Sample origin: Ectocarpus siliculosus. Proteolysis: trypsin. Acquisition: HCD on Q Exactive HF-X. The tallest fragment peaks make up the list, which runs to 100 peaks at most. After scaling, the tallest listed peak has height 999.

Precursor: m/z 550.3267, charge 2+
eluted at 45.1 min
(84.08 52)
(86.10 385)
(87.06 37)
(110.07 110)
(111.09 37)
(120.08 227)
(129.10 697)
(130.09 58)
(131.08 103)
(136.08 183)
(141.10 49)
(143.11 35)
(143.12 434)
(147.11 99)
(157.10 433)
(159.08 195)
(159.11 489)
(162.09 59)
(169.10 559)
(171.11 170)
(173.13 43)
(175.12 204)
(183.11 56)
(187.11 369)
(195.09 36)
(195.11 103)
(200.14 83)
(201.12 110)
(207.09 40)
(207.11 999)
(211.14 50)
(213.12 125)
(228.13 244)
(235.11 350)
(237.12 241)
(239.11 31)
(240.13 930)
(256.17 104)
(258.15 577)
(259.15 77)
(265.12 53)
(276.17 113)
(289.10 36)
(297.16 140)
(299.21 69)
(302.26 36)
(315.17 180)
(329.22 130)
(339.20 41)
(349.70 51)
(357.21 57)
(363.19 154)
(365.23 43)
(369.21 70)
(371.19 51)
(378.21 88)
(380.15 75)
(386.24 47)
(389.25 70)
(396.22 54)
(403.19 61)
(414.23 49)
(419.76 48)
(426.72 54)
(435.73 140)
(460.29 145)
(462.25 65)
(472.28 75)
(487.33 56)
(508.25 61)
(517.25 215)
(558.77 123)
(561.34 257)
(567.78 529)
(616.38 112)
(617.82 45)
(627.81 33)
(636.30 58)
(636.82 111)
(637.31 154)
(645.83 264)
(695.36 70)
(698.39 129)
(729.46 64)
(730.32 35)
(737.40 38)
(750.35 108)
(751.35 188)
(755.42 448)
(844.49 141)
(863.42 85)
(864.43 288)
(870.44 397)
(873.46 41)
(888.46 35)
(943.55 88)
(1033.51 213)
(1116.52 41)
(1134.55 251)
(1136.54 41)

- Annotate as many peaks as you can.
  147.11 [y1+ +K] | 487.33 [y4+ +ALR] | 616.38 [y5+ +E] | 729.46 [y6+ +I] | 365.23 [y6++] | 844.49 [y7+ +D] | 943.55 [y8+ +V] | 472.28 [y8++] | 157.10 [b2+ +GV] | 256.17 [b3+ +V] | 371.19 [b4+ +D] | 130.09 [y1-NH3+] | 414.23 [y7-NH3++] | 129.10 [a2+] | 84.08 [imm. K-NH3] | 86.10 [imm. L/I]

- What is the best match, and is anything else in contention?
  GVVDIEALRK (99%)

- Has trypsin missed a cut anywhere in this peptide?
  It contains 1, located after R9.

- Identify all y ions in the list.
  y1, y4, y5, y6, y7 and y8.

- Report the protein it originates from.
  UDP-glucose 6-dehydrogenase (UGD, D7FGR7), residues 436 to 445.